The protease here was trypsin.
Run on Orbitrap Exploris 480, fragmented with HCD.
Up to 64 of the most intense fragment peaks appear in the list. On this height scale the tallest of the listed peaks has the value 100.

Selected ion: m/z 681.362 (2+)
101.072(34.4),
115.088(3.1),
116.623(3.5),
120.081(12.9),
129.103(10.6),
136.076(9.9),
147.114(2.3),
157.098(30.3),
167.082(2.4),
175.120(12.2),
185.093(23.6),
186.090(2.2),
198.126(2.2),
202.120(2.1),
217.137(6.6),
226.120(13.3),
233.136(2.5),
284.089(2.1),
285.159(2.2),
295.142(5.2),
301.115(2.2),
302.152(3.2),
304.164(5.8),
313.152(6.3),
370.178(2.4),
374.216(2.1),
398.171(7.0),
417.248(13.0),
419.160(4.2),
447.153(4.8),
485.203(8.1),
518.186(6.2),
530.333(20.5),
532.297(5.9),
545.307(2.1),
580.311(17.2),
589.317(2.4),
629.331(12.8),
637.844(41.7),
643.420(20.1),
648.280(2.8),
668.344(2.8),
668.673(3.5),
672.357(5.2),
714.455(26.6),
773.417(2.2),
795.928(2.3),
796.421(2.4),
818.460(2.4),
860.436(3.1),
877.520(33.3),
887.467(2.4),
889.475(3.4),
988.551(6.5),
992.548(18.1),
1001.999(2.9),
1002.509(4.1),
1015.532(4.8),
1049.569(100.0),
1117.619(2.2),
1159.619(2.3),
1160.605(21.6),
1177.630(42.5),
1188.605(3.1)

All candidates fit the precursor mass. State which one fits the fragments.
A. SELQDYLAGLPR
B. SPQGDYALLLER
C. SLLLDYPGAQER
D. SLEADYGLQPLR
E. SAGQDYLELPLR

B, which is SPQGDYALLLER. Matched b and y ion counts: 2 for A, 16 for B, 3 for C, 2 for D and 2 for E.

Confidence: almost certain
Fragment matches: 101.07 Q immonium, 136.08 Y immonium, 157.10 a2, 167.08 b2-H2O, 175.12 y1, 185.09 b2, 186.09 int QG, 198.13 int PQ-CO, 226.12 int PQ, 285.16 a3, 295.14 b3-H2O, 301.12 int QGD, 304.16 y2, 313.15 b3, 370.18 b4, 398.17 int PQGD, 417.25 y3, 485.20 b5, 530.33 y4, 580.31 y10-H2O++, 589.32 y10++, 629.33 y11-NH3++, 637.84 y11++, 643.42 y5, 672.36 parent-H2O++, 714.46 y6, 877.52 y7, 992.55 y8, 1049.57 y9, 1159.62 y10-H2O, 1160.61 y10-NH3, 1177.63 y10